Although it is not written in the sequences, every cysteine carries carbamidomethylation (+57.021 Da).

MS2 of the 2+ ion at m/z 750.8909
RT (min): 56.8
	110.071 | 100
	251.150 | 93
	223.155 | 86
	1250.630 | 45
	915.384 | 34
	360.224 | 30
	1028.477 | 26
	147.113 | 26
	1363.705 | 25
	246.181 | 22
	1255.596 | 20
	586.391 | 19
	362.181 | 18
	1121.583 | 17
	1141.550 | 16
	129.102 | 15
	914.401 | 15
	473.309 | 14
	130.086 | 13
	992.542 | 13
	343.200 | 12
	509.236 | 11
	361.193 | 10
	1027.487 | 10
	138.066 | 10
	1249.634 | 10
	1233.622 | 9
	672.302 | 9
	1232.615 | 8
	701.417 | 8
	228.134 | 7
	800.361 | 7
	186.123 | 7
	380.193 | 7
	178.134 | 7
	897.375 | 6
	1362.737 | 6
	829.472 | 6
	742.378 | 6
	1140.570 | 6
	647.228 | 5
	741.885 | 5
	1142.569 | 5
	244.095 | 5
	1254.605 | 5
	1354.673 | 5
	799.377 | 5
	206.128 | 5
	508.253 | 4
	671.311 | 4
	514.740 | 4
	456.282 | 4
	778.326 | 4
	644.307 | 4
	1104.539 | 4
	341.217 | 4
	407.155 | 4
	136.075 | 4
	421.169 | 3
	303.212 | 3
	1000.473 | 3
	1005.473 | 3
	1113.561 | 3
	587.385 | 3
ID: HLQ[Deamidated]EYQDLLNVK
Chance of being right: 99%
Mods: deamidation on Q3
Formula: C67H105N17O22
Calculated monoisotopic mass: 1499.7620 Da
Matched intensity: 85%
Backbone bonds with an ion: 11 of 11
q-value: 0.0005
Measured neutral mass: 1499.767 Da
Residues whose order the peaks leave open: none
Interpreted peaks:
	110.071 | 100 "immonium H"
	251.150 | 93 "b2"
	223.155 | 86 "a2"
	1250.630 | 45 "y10"
	915.384 | 34 "b7"
	360.224 | 30 "y3"
	1028.477 | 26 "b8"
	147.113 | 26 "y1"
	1363.705 | 25 "y11"
	246.181 | 22 "y2"
	1255.596 | 20 "b10"
	586.391 | 19 "y5"
	362.181 | 18 "b3-H2O"
	1121.583 | 17 "y9"
	1141.550 | 16 "b9"
	129.102 | 15 "y1-H2O"
	914.401 | 15 "unassigned"
	473.309 | 14 "y4"
	130.086 | 13 "y1-NH3"
	992.542 | 13 "y8"
	343.200 | 12 "y3-NH3"
	509.236 | 11 "b4"
	361.193 | 10 "unassigned"
	1027.487 | 10 "unassigned"
	138.066 | 10 "unassigned"
	1249.634 | 10 "unassigned"
	1233.622 | 9 "y10-H2O M+1"
	672.302 | 9 "b5"
	1232.615 | 8 "y10-H2O"
	701.417 | 8 "y6"
	228.134 | 7 "int. LN"
	800.361 | 7 "b6"
	186.123 | 7 "unassigned"
	380.193 | 7 "b3"
	178.134 | 7 "unassigned"
	897.375 | 6 "b7-H2O"
	1362.737 | 6 "unassigned"
	829.472 | 6 "y7"
	742.378 | 6 "prec-NH3²⁺"
	1140.570 | 6 "unassigned"
	647.228 | 5 "unassigned"
	741.885 | 5 "prec-H2O²⁺"
	1142.569 | 5 "unassigned"
	244.095 | 5 "int. QD"
	1254.605 | 5 "unassigned"
	1354.673 | 5 "b11"
	799.377 | 5 "unassigned"
	206.128 | 5 "unassigned"
	508.253 | 4 "unassigned"
	671.311 | 4 "unassigned"
	514.740 | 4 "b8²⁺"
	456.282 | 4 "y4-NH3"
	778.326 | 4 "unassigned"
	644.307 | 4 "a5"
	1104.539 | 4 "unassigned"
	341.217 | 4 "int. LLN"
	407.155 | 4 "int. YQD"
	136.075 | 4 "immonium Y"
	421.169 | 3 "int. EYQ"
	303.212 | 3 "unassigned"
	1000.473 | 3 "a8"
	1005.473 | 3 "unassigned"
	1113.561 | 3 "a9"
	587.385 | 3 "unassigned"

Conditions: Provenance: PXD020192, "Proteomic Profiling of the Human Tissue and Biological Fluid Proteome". Sample from Homo sapiens. Recorded for this sample: material: medulla oblongata; clinical group: normal. The protease here was trypsin. Peptides were fragmented with HCD and the spectra were recorded on Q Exactive HF.